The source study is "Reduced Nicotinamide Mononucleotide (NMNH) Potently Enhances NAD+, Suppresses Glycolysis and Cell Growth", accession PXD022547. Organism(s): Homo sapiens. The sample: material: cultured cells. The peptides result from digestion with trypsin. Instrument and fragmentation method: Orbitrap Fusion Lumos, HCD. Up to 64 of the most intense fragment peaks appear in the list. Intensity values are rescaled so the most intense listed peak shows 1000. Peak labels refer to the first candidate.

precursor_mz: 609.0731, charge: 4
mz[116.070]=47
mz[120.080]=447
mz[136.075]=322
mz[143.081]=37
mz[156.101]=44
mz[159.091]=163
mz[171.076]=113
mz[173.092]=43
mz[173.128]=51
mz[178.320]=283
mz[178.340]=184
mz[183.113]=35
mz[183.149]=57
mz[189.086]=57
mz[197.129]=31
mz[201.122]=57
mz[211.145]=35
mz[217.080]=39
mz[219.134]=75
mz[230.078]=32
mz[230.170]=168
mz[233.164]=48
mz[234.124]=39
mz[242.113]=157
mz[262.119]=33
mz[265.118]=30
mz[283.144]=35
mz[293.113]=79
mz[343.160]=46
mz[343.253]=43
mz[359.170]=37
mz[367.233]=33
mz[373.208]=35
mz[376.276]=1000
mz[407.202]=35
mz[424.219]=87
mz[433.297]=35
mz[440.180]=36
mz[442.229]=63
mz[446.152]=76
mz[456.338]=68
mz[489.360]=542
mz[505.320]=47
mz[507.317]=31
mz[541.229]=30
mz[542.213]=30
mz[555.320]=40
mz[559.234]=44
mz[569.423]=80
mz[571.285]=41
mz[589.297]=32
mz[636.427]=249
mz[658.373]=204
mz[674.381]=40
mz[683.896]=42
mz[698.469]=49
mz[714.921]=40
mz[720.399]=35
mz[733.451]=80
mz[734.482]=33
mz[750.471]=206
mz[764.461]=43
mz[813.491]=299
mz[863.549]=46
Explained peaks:
376.276 → y1
489.360 → y2
120.080 → F immonium
136.075 → Y immonium
636.427 → y3
750.471 → y4
230.170 → intact tag
242.113 → b3-H2O
171.076 → b2-H2O
733.451 → y4-NH3
293.113 → int(YE)
446.152 → int(SEND)
442.229 → b5-H2O
189.086 → b2
201.122 → int(IS)
173.128 → int(IS-CO)
343.160 → int(NDL)
863.549 → y5
173.092 → int(TA)
555.320 → b6-H2O
234.124 → int(NF-CO)
217.080 → int(SE)
440.180 → int(FYE)
183.113 → int(IS-H2O)
373.208 → b4
720.399 → b7
262.119 → int(NF)
230.078 → int(ND)
265.118 → int(YE-CO)
Proposed sequence: STAISLFYELSENDLNFIK(tmt) (90%)
PTMs: a TMT 6/10/11-plex tag on K19
Molecular formula: C109[13C]4H174N23[15N]O35
Calculated mass: 2432.2678 Da
Precursor mass error: -1.8 ppm
Cleavages seen: 8 of 18
Organism: Homo sapiens
Measured neutral mass: 2432.263 Da
Stretches of unproven order: S1-T2, A3-I4, S5-F7, Y8-D14